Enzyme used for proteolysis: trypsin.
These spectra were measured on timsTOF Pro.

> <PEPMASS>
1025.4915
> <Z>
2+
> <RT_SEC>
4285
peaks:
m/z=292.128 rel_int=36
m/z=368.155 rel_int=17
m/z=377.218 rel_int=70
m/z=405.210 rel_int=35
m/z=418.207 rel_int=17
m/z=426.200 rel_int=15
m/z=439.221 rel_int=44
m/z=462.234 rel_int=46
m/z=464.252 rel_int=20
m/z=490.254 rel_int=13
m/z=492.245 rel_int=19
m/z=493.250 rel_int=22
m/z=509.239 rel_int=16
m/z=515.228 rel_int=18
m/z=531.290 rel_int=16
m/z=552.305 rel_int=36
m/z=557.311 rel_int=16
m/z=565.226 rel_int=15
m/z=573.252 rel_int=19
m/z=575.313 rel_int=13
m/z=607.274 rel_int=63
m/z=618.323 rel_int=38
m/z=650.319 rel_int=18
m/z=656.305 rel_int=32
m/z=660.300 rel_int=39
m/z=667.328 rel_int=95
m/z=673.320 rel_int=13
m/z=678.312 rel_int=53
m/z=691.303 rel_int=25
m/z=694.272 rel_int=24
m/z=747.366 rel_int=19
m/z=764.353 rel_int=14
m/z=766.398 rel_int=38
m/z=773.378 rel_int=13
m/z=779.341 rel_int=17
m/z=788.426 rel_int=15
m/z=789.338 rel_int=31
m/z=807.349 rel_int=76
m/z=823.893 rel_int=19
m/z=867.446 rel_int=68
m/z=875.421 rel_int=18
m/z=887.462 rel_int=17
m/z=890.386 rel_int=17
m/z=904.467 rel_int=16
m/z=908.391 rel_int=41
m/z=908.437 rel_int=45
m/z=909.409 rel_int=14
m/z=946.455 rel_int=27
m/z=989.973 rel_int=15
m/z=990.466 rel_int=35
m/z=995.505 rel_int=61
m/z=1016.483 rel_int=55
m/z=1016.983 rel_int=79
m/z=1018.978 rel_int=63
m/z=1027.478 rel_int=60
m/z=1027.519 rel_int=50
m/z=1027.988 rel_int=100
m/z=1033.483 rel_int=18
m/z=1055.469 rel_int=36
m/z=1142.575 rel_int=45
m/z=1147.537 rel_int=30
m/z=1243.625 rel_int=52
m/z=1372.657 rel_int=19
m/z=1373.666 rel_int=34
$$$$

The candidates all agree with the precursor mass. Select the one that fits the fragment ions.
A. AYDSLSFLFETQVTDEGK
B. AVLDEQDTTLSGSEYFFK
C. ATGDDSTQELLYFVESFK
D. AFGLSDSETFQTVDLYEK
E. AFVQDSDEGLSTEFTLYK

Select D (AFGLSDSETFQTVDLYEK). How many b and y ions match? 2 for A, 1 for B, 1 for C, 14 for D and 1 for E.

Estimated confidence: 0.99
Fragment ions: 667.328 -> y5 | 1016.983 -> parent-NH3²⁺ | 807.349 -> b8 | 867.446 -> y7 | 995.505 -> y8 | 1027.478 -> a10 | 1016.483 -> parent-H2O²⁺ | 678.312 -> b7 | 1243.625 -> y10 | 1142.575 -> y9 | 439.221 -> y3 | 908.391 -> b9 | 660.300 -> b7-H2O | 766.398 -> y6 | 552.305 -> y4 | 1055.469 -> b10 | 405.210 -> internal FGLS | 789.338 -> b8-H2O | 1372.657 -> y11 | 650.319 -> a7 | 890.386 -> b9-H2O | 779.341 -> y13-NH3²⁺ | 989.973 -> y17²⁺